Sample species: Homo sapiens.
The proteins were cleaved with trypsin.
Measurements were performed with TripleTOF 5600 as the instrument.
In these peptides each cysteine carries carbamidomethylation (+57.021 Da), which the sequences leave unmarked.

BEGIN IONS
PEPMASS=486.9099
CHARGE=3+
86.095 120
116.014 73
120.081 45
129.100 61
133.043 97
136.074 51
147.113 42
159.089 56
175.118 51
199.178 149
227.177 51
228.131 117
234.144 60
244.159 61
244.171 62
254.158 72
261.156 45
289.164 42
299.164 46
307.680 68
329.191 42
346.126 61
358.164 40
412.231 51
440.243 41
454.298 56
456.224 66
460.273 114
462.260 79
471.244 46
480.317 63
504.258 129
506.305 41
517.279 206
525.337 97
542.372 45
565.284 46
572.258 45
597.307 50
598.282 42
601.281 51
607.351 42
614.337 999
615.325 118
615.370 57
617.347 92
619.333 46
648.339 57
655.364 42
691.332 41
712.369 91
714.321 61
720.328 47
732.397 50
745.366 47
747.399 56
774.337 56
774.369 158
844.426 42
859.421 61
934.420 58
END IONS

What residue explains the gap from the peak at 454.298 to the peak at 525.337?
Delta = 71.039; match: alanine (A) (residue mass 71.037).

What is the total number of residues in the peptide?
Number of residues: 12.

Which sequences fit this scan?
ILLNACCPGWVR (prob. 99%)

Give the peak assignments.
ion	m/z
y1 +R	175.118
y3 +WV	460.273
y4 +G	517.279
y5 +P	614.337
y5++	307.680
y6 +C	774.369
y7 +C	934.420
b2 +IL	227.177
b4 +LN	454.298
b5 +A	525.337
y5-NH3	597.307
y5-NH3++	299.164
a2	199.178
internal LN	228.131
imm. L/I	86.095
imm. C(cam)	133.043
imm. W	159.089

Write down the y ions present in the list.
y1, y3, y4, y5, y6 and y7.

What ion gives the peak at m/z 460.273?
m/z 460.273 = y3; the last 3 residues (WVR), charge 1+.

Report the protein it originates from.
Carbonyl reductase [NADPH] 1 (CBR1, P16152), residues 221 to 232.

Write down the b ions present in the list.
b2, b4 and b5.